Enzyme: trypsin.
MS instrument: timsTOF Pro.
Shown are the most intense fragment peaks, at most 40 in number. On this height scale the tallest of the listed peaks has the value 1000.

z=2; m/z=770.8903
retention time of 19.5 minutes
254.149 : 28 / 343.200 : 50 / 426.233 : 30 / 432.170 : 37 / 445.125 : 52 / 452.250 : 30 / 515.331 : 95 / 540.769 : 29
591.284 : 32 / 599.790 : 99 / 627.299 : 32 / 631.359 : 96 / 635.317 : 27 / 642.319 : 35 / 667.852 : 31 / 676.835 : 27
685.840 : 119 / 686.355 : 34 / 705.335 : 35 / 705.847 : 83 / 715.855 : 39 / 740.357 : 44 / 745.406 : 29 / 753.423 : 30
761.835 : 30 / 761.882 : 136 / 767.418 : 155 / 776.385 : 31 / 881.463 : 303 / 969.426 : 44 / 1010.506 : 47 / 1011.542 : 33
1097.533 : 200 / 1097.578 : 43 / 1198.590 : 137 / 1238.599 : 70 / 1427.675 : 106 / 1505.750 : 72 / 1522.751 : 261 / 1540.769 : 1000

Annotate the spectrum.
- 254.15: b3-H2O
- 343.20: b4
- 426.23: b5-H2O
- 515.33: y4
- 591.28: y10-NH3++
- 599.79: y10++
- 635.32: y11++
- 642.32: b7-H2O
- 676.84: y12-H2O++
- 685.84: y12++
- 705.34: y13-H2O++
- 705.85: y13-NH3++
- 761.88: p-H2O++
- 767.42: y6
- 881.46: y7
- 1010.51: y8
- 1097.53: y9
- 1198.59: y10
- 1238.60: b12
- 1427.68: y13
- 1540.77: p

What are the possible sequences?
LGTATSENHDLVQR - 0.99

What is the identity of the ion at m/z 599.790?
Peak m/z 599.790 -> y10++: the last 10 residues (TSENHDLVQR), charge 2+.

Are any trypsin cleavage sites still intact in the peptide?
Missed cleavages: none.